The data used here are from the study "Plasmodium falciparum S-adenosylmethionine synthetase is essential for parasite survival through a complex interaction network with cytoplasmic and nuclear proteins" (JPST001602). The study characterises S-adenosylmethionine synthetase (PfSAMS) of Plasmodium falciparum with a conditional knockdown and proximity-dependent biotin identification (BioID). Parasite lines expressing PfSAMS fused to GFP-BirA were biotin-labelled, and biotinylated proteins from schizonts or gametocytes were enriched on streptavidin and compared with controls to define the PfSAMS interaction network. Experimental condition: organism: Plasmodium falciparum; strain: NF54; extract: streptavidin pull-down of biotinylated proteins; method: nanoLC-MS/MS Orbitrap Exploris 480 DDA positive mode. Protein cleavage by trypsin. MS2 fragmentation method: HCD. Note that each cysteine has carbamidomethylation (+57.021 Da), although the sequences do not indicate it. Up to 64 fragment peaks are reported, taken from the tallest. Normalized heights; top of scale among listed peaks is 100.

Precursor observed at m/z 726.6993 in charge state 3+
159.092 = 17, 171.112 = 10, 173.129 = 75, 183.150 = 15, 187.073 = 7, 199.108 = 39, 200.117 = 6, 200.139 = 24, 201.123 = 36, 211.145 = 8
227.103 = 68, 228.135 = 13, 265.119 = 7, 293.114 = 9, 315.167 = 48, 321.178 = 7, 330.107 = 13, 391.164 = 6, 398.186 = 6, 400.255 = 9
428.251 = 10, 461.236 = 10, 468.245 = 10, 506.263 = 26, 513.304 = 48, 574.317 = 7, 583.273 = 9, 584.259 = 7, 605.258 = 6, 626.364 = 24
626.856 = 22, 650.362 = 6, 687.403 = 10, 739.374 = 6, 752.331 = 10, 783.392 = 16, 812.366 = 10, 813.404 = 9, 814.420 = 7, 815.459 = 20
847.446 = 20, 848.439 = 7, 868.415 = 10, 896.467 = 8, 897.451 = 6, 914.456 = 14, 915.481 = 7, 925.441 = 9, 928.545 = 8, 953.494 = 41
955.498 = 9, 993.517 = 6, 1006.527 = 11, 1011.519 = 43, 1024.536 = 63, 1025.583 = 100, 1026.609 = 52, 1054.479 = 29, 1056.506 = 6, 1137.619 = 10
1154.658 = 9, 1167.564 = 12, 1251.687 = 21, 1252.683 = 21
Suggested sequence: GEPYHLDIELPTYNEFIK (prob. 90%)
Calculated mass: 2177.0681 Da; Mass error: +3.7 ppm; Intensity explained: 15%; Bond coverage: 8 of 17; Measured neutral mass: 2177.076 Da; Residues the ladder does not order: G1-E2, P3-D7, N14-K18
Peak assignments:
| m/z | ion |
|---|---|
| 187.073 | b2 |
| 506.263 | y8(2+) |
| 650.362 | y5 |
| 812.366 | b7 |
| 813.404 | y6 |
| 896.467 | y7-18 |
| 897.451 | y7-17 |
| 914.456 | y7 |
| 925.441 | b8 |
| 993.517 | y8-18 |
| 1011.519 | y8 |
| 1054.479 | b9 |
| 1167.564 | b10 |